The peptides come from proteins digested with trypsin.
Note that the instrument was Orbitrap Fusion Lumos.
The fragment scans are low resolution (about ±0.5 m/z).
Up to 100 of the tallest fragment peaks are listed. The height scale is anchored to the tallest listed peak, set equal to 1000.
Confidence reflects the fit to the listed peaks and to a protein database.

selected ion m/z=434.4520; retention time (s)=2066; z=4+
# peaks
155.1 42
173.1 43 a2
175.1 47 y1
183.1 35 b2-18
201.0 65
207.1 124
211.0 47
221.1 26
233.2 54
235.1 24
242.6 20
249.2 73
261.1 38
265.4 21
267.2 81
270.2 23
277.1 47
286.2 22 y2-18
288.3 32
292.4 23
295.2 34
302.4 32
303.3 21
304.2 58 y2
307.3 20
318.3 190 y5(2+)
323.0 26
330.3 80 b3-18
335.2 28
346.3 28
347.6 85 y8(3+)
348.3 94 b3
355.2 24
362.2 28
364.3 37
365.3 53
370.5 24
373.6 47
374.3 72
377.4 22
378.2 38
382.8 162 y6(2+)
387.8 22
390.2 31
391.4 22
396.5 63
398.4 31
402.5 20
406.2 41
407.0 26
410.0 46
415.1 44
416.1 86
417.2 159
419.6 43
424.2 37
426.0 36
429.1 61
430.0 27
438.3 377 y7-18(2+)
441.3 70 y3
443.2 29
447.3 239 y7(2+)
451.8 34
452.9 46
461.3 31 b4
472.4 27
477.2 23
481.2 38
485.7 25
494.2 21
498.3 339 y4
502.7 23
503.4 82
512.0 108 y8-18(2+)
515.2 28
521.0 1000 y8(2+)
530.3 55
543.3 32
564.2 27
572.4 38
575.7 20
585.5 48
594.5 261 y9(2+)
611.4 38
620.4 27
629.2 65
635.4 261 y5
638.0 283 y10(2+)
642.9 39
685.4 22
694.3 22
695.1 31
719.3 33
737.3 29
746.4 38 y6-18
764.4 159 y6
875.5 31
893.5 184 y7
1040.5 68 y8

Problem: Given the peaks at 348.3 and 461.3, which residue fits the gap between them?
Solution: The difference is 113.0, which corresponds to leucine or isoleucine (L/I), residue mass 113.1.

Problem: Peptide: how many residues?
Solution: Residues: 14.

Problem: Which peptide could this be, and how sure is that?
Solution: EAFLSFFEEHGHER
Probability: 0.99

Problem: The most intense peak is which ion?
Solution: It is y8(2+) at m/z 521.0: the last 8 residues (FEEHGHER), charge 2+.

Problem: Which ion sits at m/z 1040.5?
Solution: The peak at m/z 1040.5 is assigned to y8, which represents the last 8 residues (FEEHGHER), charge 1+.